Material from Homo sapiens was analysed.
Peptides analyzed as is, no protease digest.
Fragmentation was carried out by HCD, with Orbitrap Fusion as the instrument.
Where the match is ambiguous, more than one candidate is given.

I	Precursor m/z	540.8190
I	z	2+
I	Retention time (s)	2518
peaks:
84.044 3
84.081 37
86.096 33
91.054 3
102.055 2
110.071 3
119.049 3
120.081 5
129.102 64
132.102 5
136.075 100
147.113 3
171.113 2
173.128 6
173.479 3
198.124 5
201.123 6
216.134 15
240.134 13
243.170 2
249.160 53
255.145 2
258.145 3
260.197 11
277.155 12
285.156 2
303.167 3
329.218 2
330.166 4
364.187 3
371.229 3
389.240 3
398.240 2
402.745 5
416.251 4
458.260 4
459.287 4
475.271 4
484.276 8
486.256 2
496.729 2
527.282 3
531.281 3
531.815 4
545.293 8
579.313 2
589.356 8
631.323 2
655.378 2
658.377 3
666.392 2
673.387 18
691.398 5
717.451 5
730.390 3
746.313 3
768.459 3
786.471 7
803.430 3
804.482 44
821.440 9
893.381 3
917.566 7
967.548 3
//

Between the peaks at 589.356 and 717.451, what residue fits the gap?
Delta = 128.095; match: lysine (K) (residue mass 128.095).

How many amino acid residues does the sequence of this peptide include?
Number of residues: 9.

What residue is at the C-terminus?
L/I (leucine or isoleucine).

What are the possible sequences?
YLSKSLEKL (high, 99%)

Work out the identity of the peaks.
136.075 imm(Y) | 249.160 a2 | 804.482 y7 | 84.081 imm(K-NH3) | 86.096 imm(L/I) | 216.134 internal-SK | 240.134 internal-EK-H2O | 277.155 b2 | 260.197 y2 | 821.440 b7 | 589.356 y5 | 917.566 y8 | 786.471 y7-H2O | 173.128 internal-LS-CO | 201.123 internal-LS | 132.102 y1 | 198.124 internal-SK-H2O | 717.451 y6 | 402.745 y7^2+ | 416.251 internal-LSKS | 458.260 internal-KSLE | 475.271 b8^2+ | 531.815 precursor-H2O^2+ | 459.287 y8^2+ | 330.166 internal-SLE | 258.145 internal-EK | 364.187 b3 | 303.167 internal-SKS | 389.240 y3 | 371.229 y3-H2O | 803.430 b7-H2O | 84.044 imm(E-H2O) | 243.170 y2-NH3 | 579.313 b5 | 285.156 internal-SKS-H2O | 102.055 imm(E) | 329.218 internal-LSK

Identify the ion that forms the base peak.
m/z 136.075, ion imm(Y), the immonium ion of tyrosine.